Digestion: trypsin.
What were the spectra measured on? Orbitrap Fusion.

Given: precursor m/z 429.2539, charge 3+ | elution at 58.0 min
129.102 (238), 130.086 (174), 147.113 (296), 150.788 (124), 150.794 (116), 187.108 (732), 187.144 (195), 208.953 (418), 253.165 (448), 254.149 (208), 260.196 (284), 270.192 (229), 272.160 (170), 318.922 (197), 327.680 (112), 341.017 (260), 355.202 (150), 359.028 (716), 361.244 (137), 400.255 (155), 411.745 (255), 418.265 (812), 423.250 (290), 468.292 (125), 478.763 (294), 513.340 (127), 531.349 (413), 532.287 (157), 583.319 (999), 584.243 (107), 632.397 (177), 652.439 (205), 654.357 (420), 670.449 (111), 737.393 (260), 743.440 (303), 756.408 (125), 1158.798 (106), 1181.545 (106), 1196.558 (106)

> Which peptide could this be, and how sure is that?
LRPTDATLGTLK
Match probability: 0.99

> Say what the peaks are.
y(1) (147.113), y(2) (260.196), y(3) (361.244), y(4) (418.265), y(5) (531.349), y(6) (632.397), b(2) (270.192), b(4) (468.292), b(5) (583.319), b(6) (654.357), b(6)++ (327.680), y(1)-H2O (129.102), y(1)-NH3 (130.086), y(4)-H2O (400.255), y(5)-H2O (513.340), b(2)-NH3 (253.165), b(7)-H2O (737.393), p-H2O+++ (423.250), int. TLG-H2O (254.149), int. TLG (272.160)

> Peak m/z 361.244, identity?
At m/z 361.244 the ion is y(3), which denotes the last 3 residues (TLK), charge 1+.